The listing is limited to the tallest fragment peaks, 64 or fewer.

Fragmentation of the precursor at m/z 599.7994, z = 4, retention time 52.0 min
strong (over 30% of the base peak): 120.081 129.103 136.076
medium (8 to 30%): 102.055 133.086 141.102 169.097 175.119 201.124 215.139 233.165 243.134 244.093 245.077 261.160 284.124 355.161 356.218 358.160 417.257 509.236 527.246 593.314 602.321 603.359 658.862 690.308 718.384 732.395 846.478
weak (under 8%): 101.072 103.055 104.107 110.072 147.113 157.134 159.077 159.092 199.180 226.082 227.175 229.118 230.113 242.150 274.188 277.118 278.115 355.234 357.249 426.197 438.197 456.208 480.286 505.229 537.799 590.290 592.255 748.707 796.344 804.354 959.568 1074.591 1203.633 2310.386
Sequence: APADATYNEFIEDLKDSVNRK [secure, 98%]
Modified residues: none; Calculated mass: 2395.1656 Da; Precursor error: +1.2 ppm; Intensity explained: 84%; Residues whose order the peaks leave open: A1-P2, A3-D4, S17-V18, N19-R20
Labelled peaks:
immonium F 120.081
immonium Y 136.076
y(1)-H2O 129.103
y(6) 718.384
y(11)²⁺ 658.862
internal PAD 284.124
y(10)²⁺ 602.321
internal IED 358.160
y(5) 603.359
immonium E 102.055
internal DL-CO 201.124
b(4) 355.161
internal FI-CO 233.165
y(7) 846.478
b(2) 169.097
y(10)-H2O²⁺ 593.314
b(6) 527.246
internal ED 245.077
a(2) 141.102
y(3) 417.257
y(12)²⁺ 732.395
internal NE 244.093
internal IE 243.134
internal FI 261.160
b(6)-H2O 509.236
internal IE-CO 215.139
b(7) 690.308
y(8)²⁺ 480.286
y(9)²⁺ 537.799
internal DL 229.118
b(8) 804.354
y(1) 147.113
b(5) 426.197
y(9) 1074.591
y(8) 959.568
internal YN 278.115
internal EF 277.118
internal FIED 505.229
y(10) 1203.633
internal NE-H2O 226.082
internal PADAT 456.208

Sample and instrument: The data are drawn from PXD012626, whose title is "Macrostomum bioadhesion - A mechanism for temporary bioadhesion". Sample origin: Macrostomum lignano. Recorded for this sample: strain: DV1; material: tail tissue; extract: deglycosylated. The digestion used trypsin. Instrument: Q Exactive (fragmentation by HCD).